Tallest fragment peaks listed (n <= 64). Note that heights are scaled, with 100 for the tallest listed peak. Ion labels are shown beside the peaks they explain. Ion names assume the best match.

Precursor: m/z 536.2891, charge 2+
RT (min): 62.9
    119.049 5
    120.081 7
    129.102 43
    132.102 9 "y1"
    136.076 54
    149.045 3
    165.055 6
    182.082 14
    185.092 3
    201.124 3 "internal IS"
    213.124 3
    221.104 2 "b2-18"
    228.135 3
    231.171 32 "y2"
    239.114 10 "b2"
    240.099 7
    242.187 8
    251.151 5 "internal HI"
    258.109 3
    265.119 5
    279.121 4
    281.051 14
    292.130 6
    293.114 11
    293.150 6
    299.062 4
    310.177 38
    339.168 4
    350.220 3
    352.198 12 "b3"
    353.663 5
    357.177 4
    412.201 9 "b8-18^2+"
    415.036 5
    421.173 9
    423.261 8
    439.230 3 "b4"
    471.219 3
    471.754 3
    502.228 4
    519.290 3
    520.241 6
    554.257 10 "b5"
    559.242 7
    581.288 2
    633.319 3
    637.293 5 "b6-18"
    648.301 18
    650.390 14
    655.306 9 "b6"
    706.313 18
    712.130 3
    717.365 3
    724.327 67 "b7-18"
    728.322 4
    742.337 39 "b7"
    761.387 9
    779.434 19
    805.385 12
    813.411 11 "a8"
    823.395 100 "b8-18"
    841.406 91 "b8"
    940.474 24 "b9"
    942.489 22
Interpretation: THISDTSVVL
Assignment confidence: 0.99
Mods: none
Calculated monoisotopic mass: 1070.5608 Da
Bond coverage: 8 of 9
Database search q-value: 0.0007
Observed mass: 1070.564 Da

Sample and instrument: Organism(s): Homo sapiens. The sample: material: primary tumor tissue (colon); clinical group: colorectal adenocarcinoma; extract: HLA class I peptides (W6/32 immunoprecipitation). Enzyme field: none; sample not digested. The measurements were made on Orbitrap Ascend.